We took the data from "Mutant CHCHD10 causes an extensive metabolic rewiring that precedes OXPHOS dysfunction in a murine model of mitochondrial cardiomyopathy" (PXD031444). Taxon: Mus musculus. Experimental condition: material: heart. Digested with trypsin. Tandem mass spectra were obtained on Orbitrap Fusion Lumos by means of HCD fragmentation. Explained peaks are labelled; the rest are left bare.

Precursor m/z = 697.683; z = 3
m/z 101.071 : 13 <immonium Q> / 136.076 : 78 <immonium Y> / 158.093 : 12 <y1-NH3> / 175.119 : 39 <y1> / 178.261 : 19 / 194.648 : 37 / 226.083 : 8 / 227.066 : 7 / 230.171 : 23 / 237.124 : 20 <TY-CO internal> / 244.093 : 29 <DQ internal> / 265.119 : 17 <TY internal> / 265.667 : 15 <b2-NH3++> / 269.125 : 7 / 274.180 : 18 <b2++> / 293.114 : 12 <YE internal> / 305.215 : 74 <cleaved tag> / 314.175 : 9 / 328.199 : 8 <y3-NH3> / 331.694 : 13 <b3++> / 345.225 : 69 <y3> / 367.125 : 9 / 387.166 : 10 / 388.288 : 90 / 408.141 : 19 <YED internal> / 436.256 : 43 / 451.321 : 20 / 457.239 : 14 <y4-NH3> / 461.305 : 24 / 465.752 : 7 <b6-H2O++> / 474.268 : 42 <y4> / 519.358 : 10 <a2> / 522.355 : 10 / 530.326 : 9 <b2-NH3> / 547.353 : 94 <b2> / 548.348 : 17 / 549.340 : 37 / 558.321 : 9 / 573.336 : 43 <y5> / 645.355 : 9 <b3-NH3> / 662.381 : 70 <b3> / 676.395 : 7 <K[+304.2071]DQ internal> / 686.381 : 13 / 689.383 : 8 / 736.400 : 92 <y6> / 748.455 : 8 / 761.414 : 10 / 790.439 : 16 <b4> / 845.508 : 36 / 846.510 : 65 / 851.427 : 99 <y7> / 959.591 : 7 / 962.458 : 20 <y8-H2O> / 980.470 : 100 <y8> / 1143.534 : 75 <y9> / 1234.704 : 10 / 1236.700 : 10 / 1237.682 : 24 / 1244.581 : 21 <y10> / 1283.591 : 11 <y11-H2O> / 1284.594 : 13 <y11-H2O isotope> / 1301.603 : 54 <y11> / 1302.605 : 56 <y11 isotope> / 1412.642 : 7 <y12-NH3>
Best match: NK[+304.2071]DQGTYEDYVEGLR
Match confidence: 99%
Close rivals: -
Mods: a TMTpro tag on K2
Taxon: Mus musculus
Neutral mass: 2090.027 Da